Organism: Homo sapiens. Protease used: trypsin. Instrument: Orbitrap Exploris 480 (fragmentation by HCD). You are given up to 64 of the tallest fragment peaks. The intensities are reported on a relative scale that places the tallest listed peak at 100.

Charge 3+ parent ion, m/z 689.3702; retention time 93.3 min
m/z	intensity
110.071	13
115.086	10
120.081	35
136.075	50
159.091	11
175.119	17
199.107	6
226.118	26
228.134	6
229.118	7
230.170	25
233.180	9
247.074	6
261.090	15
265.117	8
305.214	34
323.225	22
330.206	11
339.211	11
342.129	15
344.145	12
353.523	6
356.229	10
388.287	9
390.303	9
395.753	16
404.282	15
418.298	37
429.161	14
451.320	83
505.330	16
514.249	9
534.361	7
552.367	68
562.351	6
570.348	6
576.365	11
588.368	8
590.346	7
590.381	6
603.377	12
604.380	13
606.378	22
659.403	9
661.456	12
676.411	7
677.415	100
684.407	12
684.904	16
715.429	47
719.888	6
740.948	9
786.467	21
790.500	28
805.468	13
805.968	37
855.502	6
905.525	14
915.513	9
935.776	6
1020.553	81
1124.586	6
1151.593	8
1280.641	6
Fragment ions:
mz,ion
451.32,y1
552.37,y2
715.43,y3
786.47,y4
915.51,y5
418.30,b1
505.33,b2
606.38,b3
677.42,b4
790.50,b5
905.53,b6
1020.55,b7
1151.59,b8
1280.64,b9
534.36,y2-H2O
588.37,b3-H2O
659.40,b4-H2O
390.30,a1
229.12,internal ID
247.07,internal DM
261.09,internal ME
265.12,internal YT
344.15,internal IDD
136.08,Y immonium
305.21,whole tag
Putative peptide: (+304.21)-ISTAIDDMEAYTK(+304.21), confident, 99%
Elemental formula: C78[13C]14H150N16[15N]4O30S
Mass error: -0.5 ppm
Matched intensity: 59%
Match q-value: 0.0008
Observed mass: 2065.089 Da
Residues the ladder does not order: none